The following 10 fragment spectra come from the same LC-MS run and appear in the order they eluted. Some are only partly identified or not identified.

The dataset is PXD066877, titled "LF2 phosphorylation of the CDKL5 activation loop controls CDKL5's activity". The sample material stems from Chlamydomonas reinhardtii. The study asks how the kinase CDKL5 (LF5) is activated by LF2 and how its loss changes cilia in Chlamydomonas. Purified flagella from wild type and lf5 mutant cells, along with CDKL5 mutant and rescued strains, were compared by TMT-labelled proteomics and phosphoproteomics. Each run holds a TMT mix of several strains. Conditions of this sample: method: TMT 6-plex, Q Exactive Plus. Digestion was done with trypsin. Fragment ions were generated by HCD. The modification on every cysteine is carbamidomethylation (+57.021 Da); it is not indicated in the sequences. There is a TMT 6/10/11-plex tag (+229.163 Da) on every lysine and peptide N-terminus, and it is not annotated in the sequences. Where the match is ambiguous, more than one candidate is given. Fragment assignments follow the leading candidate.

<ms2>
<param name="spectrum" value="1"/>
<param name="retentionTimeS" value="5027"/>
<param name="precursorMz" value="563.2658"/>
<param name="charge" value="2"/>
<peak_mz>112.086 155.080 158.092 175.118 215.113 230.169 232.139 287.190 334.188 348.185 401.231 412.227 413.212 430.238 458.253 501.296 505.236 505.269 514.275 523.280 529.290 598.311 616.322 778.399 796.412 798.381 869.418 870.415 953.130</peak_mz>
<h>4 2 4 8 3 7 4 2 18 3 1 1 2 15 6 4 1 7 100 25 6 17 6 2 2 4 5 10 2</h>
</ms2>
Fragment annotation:
- precursor-H3PO4^2+, 514.275
- b_6-H3PO4, 598.311
- y_4, 430.238
- y_1, 175.118
- cleaved tag, 230.169
- b_4, 458.253
- b_5, 529.290
- y_2, 232.139
- Imm-R-NH3, 112.086
- y_1-NH3, 158.092
- a_5, 501.296
- y_2-NH3, 215.113
- b_8-H3PO4, 796.412
- y_4-NH3, 413.212
- b_1, 287.190
- b_3, 401.231
- y_4-H2O, 412.227
Hits:
- GGGGAS(+79.97)PTGR (near certain)
Mods: phosphorylation on S6
Mass error: -0.7 ppm
Bond coverage: 7 of 9
Protein: Flagellar associated protein (CHLRE_03g145387v5, A0A2K3DV98)

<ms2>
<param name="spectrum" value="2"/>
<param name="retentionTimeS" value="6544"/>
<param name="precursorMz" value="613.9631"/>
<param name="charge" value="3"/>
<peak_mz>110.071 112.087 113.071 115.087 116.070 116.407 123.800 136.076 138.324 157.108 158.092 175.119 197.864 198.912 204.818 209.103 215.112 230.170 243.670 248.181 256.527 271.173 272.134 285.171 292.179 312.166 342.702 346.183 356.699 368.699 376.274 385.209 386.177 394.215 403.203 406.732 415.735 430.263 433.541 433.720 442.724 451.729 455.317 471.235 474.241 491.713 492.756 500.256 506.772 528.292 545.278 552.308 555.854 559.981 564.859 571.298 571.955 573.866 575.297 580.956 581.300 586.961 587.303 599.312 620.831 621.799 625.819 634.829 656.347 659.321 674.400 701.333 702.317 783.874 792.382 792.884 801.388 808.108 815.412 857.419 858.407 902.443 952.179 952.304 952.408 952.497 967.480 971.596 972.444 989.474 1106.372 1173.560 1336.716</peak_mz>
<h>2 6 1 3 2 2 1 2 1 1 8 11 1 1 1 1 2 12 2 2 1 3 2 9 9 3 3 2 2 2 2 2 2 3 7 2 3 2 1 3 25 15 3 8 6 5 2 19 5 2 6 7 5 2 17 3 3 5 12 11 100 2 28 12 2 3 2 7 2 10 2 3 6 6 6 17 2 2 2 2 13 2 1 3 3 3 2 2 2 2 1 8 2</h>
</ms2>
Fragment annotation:
- precursor-H3PO4^3+, 581.300
- y_11-H2O^2+, 442.724
- y_11^2+, 451.729
- cleaved tag, 230.170
- b_11-H3PO4^2+, 599.312
- y_1, 175.119
- y_8, 659.321
- b_4-H3PO4^2+, 285.171
- y_1-NH3, 158.092
- y_14, 1173.560
- y_5, 403.203
- b_12-H3PO4^2+, 634.829
- Imm-R-NH3, 112.087
- y_6, 474.241
- y_7, 545.278
- y_3-NH3, 272.134
- y_4, 346.183
- y_10, 815.412
- b_9-H3PO4^2+, 492.756
- y_5-NH3, 386.177
- y_11, 902.443
- y_12, 989.474
- y_12-NH3, 972.444
- y_2-NH3, 215.112
- y_1-H2O, 157.108
Hits:
- GGS(+79.97)RPSSSGVNAAGGGGR (very likely)
Mods: phosphorylation on S3
Mass error: +4.7 ppm
Bond coverage: 10 of 17
Protein: Uncharacterized protein (CHLRE_15g636600v5, A0A2K3CWI5)

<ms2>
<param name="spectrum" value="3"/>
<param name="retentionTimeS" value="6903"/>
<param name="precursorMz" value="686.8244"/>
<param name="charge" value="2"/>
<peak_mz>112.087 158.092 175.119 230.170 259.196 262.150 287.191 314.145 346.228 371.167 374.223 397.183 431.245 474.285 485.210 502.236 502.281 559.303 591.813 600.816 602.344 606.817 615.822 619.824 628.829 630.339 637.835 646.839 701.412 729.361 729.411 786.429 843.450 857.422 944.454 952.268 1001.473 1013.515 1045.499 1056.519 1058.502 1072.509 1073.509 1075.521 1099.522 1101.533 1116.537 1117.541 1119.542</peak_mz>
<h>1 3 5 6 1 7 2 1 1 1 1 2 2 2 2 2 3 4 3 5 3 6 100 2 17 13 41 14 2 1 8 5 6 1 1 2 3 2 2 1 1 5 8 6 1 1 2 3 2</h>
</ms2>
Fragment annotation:
- precursor-H3PO4^2+, 637.835
- b_6, 630.339
- b_7, 729.411
- y_2, 262.150
- cleaved tag, 230.170
- b_9, 843.450
- y_1, 175.119
- b_8, 786.429
- b_5, 559.303
- b_4, 502.281
- a_6, 602.344
- y_1-NH3, 158.092
- a_7, 701.412
- b_1, 287.191
- b_11-H3PO4, 1013.515
- b_3, 431.245
- a_4, 474.285
- a_2, 346.228
- b_2, 374.223
- a_1, 259.196
- Imm-R-NH3, 112.087
Hits:
- GSGAGAVGGTS(+79.97)SR (likely)
- GSGAGAVGGT(+79.97)SSR (long shot)
Protein: PAS domain-containing protein (CHLRE_08g362100v5, A0A2K3DGM5)

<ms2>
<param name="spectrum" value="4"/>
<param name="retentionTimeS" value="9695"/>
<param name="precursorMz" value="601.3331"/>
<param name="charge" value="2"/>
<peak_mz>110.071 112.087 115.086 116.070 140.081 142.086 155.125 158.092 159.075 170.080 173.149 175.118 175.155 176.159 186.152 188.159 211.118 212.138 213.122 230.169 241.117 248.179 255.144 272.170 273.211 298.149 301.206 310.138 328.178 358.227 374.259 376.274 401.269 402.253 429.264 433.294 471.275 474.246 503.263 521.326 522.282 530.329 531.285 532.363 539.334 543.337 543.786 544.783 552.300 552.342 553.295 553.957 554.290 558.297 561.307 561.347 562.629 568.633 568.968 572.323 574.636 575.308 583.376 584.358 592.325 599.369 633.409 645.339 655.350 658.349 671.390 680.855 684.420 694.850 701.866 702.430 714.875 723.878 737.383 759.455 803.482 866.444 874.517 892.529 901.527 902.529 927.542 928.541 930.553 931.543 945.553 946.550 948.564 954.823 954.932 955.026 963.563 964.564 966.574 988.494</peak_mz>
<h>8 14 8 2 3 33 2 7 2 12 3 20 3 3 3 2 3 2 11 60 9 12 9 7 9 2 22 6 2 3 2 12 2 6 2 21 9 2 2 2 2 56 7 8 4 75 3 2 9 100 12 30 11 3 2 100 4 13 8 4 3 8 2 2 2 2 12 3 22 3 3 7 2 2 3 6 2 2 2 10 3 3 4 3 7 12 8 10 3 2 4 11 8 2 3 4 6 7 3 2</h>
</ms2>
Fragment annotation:
- precursor-H3PO4^2+, 552.342
- cleaved tag, 230.169
- b_1, 301.206
- y_2, 433.294
- y_1, 376.274
- y_4, 633.409
- b_3-H3PO4, 471.275
- a_1, 273.211
- y_3, 532.363
- b_2, 402.253
- y_5-H3PO4, 702.430
- b_4-H3PO4, 572.323
- y_6-H3PO4, 803.482
- b_5-H3PO4, 671.390
- precursor-H2O^2+, 592.325
- a_2, 374.259
Hits:
- ATS(+79.97)TVGK (near certain)
Mods: phosphorylation on S3
Mass error: -0.4 ppm
Bond coverage: 6 of 6

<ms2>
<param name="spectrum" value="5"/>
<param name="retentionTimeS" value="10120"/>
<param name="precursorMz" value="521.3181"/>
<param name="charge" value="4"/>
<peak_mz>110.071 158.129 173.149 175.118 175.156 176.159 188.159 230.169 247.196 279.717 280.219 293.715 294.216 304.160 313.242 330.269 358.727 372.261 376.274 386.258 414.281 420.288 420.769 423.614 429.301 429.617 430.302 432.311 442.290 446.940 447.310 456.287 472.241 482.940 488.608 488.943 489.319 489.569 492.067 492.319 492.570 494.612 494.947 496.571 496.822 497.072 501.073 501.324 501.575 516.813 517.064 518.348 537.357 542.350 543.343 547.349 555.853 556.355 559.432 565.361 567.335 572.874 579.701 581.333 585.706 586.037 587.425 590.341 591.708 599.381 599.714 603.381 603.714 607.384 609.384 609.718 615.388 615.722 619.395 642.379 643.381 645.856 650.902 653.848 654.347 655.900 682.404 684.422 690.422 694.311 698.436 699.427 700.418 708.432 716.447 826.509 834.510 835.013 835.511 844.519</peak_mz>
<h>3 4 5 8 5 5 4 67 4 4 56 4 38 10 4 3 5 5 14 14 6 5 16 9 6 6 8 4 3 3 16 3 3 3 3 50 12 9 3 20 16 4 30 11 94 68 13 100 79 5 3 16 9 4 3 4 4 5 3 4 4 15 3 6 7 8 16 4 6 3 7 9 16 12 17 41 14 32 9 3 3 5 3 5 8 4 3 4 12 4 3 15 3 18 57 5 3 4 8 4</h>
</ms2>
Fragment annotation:
- y_3-NH3, 501.324
- precursor-H3PO4^4+, 496.822
- precursor-H3PO4^4+ 13C, 497.072
- cleaved tag, 230.169
- y_5, 716.447
- b_1^2+, 294.216
- b_4-H3PO4^2+, 420.769
- y_2, 447.310
- y_3, 518.348
- b_1, 587.425
- y_5-NH3, 699.427
- y_7^2+, 572.874
- b_3^2+, 386.258
- y_1, 376.274
- y_8-H3PO4^2+, 607.384
- y_6^2+, 537.357
- y_4, 619.395
- y_2-H2O, 429.301
- precursor-H2O^4+, 516.813
- y_5^2+, 358.727
- b_5-H3PO4^2+, 456.287
- a_1, 559.432
- precursor-NH3^4+, 517.064
- y_9-H3PO4^2+, 650.902
- y_5-H2O, 698.436
Hits:
- KPSS(+79.97)AKPTAAK (near certain)
Mods: phosphorylation on S4
Mass error: +0.6 ppm
Bond coverage: 9 of 10
Protein: PF6 protein (CHLRE_10g434400v5, Q9ATK5)

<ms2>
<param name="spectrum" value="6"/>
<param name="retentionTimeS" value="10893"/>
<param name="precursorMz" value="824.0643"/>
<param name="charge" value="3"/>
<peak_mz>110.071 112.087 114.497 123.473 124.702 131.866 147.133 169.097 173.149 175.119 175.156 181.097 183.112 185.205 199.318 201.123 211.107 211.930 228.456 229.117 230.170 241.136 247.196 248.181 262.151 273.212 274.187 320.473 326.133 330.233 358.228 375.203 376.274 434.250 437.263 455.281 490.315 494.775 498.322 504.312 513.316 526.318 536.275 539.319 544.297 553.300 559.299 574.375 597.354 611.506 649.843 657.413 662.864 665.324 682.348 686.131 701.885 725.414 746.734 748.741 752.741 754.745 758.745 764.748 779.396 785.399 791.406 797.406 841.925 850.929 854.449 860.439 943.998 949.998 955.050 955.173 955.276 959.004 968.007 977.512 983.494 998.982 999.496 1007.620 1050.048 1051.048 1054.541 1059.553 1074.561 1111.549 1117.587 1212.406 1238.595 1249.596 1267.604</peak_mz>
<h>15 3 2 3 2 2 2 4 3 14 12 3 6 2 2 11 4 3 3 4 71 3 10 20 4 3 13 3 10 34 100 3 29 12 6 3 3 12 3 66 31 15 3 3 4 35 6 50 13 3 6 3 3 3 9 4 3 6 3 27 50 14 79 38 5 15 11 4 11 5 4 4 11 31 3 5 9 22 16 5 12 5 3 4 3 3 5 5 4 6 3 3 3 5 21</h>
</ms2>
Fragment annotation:
- b_1, 358.228
- cleaved tag, 230.170
- y_7-H3PO4^2+, 504.312
- y_3, 574.375
- y_7^2+, 553.300
- a_1, 330.233
- y_1, 376.274
- b_12-H3PO4, 1267.604
- b_3, 526.318
- b_4, 597.354
- b_8, 983.494
- precursor-H3PO4^3+, 791.406
- b_6, 725.414
- b_10, 1111.549
- b_9, 1054.541
- b_7, 854.449
- y_7-H3PO4, 1007.620
- y_7-H2O^2+, 544.297
- Imm-R-NH3, 112.087
- y_4-H3PO4, 657.413
- a_3, 498.322
- b_2, 455.281
Hits:
- QPAAGAEEAGSS(+79.97)PPRT(+79.97)PTK (very likely)
Mods: phosphorylation on S12 and phosphorylation on T16
Mass error: +0.1 ppm
Bond coverage: 12 of 18
Protein: Flagellar associated protein (CHLRE_12g497450v5, A0A2K3D3H6)

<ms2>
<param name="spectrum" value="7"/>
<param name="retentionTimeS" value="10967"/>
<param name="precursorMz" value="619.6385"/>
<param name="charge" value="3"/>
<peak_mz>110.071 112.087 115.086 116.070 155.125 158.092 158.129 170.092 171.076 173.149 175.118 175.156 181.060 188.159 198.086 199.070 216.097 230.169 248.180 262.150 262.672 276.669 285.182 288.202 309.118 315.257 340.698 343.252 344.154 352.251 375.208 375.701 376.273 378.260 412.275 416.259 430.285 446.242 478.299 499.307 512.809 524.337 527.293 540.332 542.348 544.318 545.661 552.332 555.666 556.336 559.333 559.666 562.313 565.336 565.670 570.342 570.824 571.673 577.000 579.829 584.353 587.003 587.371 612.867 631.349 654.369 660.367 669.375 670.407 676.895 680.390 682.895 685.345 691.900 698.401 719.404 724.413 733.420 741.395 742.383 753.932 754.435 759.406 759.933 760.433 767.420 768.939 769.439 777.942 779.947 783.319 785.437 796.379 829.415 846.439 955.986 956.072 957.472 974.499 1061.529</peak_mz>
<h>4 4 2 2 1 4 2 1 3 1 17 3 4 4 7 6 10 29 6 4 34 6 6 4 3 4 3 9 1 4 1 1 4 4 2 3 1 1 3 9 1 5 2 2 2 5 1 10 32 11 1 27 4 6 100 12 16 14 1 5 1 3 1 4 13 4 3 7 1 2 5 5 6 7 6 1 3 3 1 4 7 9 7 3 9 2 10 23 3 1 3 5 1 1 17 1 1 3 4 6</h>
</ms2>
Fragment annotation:
- cleaved tag, 230.169
- y_1, 175.118
- y_7, 846.439
- y_5, 631.349
- b_4-H3PO4, 570.342
- b_1, 343.252
- b_3-H3PO4, 499.307
- y_6, 759.406
- y_9, 1061.529
- b_5-H3PO4, 698.401
- b_6-H3PO4, 785.437
- y_4, 544.318
- Imm-R-NH3, 112.087
- y_2, 288.202
- a_1, 315.257
- y_1-NH3, 158.092
- y_8, 974.499
- y_6-NH3, 742.383
- y_8-NH3, 957.472
- y_3, 416.259
- b_2-H2O, 412.275
- y_4-NH3, 527.293
- b_2, 430.285
- int QSQ, 344.154
- b_5, 796.379
- y_6-H2O, 741.395
- y_7-NH3, 829.415
Hits:
- LSS(+79.97)AQSQSQSQQLR (very likely)
- LS(+79.97)SAQSQSQSQQLR (long shot)
Mods: phosphorylation on S3
Mass error: -3.0 ppm
Bond coverage: 11 of 13
Protein: Uncharacterized protein (CHLRE_01g009500v5, A0A2K3E5B6)

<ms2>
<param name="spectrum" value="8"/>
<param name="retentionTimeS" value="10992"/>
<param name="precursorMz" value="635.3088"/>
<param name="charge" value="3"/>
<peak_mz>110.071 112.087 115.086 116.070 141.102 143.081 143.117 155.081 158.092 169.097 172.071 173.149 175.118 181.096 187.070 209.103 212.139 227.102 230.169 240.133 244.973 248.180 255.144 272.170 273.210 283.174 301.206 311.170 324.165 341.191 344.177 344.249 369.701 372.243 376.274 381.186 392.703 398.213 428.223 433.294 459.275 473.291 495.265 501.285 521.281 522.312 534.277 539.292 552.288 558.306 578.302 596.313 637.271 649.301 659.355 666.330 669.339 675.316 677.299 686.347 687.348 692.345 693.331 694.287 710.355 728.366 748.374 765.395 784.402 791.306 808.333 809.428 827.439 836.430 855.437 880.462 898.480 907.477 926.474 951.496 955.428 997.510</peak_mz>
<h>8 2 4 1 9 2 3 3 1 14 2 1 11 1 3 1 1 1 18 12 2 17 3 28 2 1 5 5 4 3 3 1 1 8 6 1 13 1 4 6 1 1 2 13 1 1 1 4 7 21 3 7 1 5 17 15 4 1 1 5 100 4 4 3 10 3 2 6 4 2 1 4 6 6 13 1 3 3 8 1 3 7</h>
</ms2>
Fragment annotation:
- b_5, 687.348
- y_2, 272.170
- b_4, 558.306
- cleaved tag, 230.169
- a_5, 659.355
- int PA, 169.097
- b_3, 501.285
- b_7, 855.437
- int PAA, 240.133
- y_1, 175.118
- y_7-H3PO4, 710.355
- int PA-CO, 141.102
- b_8, 926.474
- b_2, 372.243
- y_6-H3PO4, 596.313
- b_9, 997.510
- a_7, 827.439
- b_1, 301.206
- int PAAA, 311.170
- y_5-H3PO4, 539.292
- int AA-CO, 115.086
- b_5-H2O, 669.339
- b_6, 784.402
- y_8-H3PO4, 809.428
- y_2-NH3, 255.144
- int EG, 187.070
- y_6, 694.287
- a_8, 898.480
- y_3-H3PO4, 341.191
- int GP, 155.081
- int AA, 143.081
- Imm-R-NH3, 112.087
- a_1, 273.210
- y_7-NH3, 791.306
- int NG, 172.071
- y_5, 637.271
- a_2, 344.249
- y_7, 808.333
- y_10-H3PO4, 951.496
- y_9-H3PO4, 880.462
- y_1-NH3, 158.092
- int EP, 227.102
- a_3, 473.291
Hits:
- AAEGEPAAAVNGPTS(+79.97)PR (very likely)
Mods: phosphorylation on S15
Mass error: +0.3 ppm
Bond coverage: 14 of 16
Protein: VIT domain-containing protein (CHLRE_06g297800v5, A0A2K3DQQ3)

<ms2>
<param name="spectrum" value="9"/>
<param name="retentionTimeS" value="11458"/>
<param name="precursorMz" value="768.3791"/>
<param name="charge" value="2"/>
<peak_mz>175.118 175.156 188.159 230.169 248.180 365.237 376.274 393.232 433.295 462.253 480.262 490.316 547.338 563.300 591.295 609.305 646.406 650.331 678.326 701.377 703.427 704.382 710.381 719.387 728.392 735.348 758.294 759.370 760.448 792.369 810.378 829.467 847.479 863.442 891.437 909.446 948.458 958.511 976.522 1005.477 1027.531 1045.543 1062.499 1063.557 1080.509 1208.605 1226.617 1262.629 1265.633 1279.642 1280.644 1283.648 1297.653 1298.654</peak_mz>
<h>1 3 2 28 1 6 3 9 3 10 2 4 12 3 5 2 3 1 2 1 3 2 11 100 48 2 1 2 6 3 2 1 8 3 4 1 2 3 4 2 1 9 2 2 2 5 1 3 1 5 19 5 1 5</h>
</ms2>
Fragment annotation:
- precursor-H3PO4^2+, 719.387
- cleaved tag, 230.169
- y_4, 547.338
- b_2-H3PO4, 462.253
- y_10-H3PO4, 1045.543
- b_1, 393.232
- y_8, 847.479
- a_1, 365.237
- y_7, 760.448
- b_3-H3PO4, 591.295
- y_3, 490.316
- y_9, 976.522
- b_7-H3PO4, 891.437
- y_6, 703.427
- y_1, 376.274
- y_2, 433.295
- b_6-H3PO4, 792.369
- y_5, 646.406
- y_9-H2O, 958.511
- b_8-H3PO4, 948.458
- b_4-H3PO4, 678.326
- precursor-H2O^2+, 759.370
- b_5-H3PO4, 735.348
- b_9-H3PO4, 1005.477
- b_10-H3PO4, 1062.499
- b_4-H2O, 758.294
- y_8-H2O, 829.467
Hits:
- YS(+79.97)ESGGVGGGK (very likely)
- YSES(+79.97)GGVGGGK (long shot)
Mods: phosphorylation on S2
Mass error: +0.1 ppm
Bond coverage: 10 of 10
Protein: Uncharacterized protein (CHLRE_03g161550v5, A8IFZ1)

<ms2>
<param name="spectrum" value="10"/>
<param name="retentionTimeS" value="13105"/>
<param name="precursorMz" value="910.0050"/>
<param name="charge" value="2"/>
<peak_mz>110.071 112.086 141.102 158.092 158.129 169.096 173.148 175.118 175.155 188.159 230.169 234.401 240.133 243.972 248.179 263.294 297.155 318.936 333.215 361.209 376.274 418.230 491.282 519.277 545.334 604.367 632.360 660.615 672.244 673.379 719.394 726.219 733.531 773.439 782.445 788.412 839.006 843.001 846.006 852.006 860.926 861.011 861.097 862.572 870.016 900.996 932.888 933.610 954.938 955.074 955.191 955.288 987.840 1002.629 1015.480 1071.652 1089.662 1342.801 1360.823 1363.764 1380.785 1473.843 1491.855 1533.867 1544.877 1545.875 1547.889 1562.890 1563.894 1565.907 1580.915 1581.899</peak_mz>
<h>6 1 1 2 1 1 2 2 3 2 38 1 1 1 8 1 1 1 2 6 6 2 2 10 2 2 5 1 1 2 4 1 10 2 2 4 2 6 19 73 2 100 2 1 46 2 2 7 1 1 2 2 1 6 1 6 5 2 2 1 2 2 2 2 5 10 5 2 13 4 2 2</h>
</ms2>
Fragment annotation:
- precursor-H3PO4^2+, 861.011
- cleaved tag, 230.169
- y_2, 733.531
- b_3, 519.277
- y_4, 933.610
- y_5-H3PO4, 1002.629
- b_1, 361.209
- y_1, 376.274
- b_4, 632.360
- y_6-H3PO4, 1089.662
- b_5, 719.394
- b_6-H3PO4, 788.412
- y_9-H3PO4, 1360.823
- a_3, 491.282
- a_1, 333.215
- b_9-H3PO4^2+, 673.379
- a_4, 604.367
- b_2, 418.230
- precursor-H2O^2+, 900.996
- y_6-H3PO4^2+, 545.334
- y_3, 862.572
Hits:
- MGTLSS(+79.97)AEKK (near certain)
Mods: phosphorylation on S6
Mass error: +1.3 ppm
Bond coverage: 9 of 9
Protein: Outer dynein arm protein 1 (ODA1, A8JF70)